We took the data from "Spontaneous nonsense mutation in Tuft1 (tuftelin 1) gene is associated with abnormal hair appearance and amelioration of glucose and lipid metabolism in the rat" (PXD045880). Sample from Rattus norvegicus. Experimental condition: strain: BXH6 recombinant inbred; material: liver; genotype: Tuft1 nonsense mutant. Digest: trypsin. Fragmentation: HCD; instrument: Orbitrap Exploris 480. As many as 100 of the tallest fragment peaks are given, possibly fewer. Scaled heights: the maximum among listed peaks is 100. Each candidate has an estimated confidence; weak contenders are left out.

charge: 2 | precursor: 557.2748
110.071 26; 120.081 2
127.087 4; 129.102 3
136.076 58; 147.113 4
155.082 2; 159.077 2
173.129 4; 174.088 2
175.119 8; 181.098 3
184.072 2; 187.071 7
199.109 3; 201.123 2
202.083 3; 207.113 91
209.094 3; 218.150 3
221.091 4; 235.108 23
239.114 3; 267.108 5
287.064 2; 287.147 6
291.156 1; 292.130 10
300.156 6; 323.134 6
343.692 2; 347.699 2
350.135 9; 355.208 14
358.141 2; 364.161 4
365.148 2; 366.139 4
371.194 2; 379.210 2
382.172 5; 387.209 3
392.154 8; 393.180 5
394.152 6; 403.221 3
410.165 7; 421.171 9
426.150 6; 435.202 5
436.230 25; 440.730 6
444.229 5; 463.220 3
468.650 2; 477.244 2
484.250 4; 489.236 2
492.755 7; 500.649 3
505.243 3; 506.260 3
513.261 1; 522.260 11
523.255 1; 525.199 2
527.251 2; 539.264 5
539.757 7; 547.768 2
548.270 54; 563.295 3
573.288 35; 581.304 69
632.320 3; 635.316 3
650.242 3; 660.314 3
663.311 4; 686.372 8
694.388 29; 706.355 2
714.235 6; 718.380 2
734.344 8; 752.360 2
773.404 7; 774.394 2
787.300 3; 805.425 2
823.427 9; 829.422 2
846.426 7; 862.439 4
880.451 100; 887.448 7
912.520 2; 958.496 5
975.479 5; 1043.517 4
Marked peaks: y1 +R (175.119), y3 +GF (379.210), y4 +G (436.230), y5 +H (573.288), y5(2+) (287.147), y6 +L (686.372), y6(2+) (343.692), y7 +S (773.404), y7(2+) (387.209), y8 +N (887.448), y8(2+) (444.229), y9(2+) +P (492.755), b2-H2O (209.094), b3-H2O (323.134), b4-H2O (410.165), b5-H2O (523.255), b6-H2O (660.314), a2 (199.109), prec-H2O(2+) (548.270), Imm-H (110.071), Imm-F (120.081)
Proposed peptide: EPNSLHGGFR (99%)
Modified residues: none; Formula: C48H72N16O15; Calculated monoisotopic mass: 1112.5363 Da; Precursor mass error: -1.1 ppm; Bond coverage: 8 of 9; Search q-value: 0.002; Protein's organism: Rattus norvegicus; Precursor neutral mass: 1112.535 Da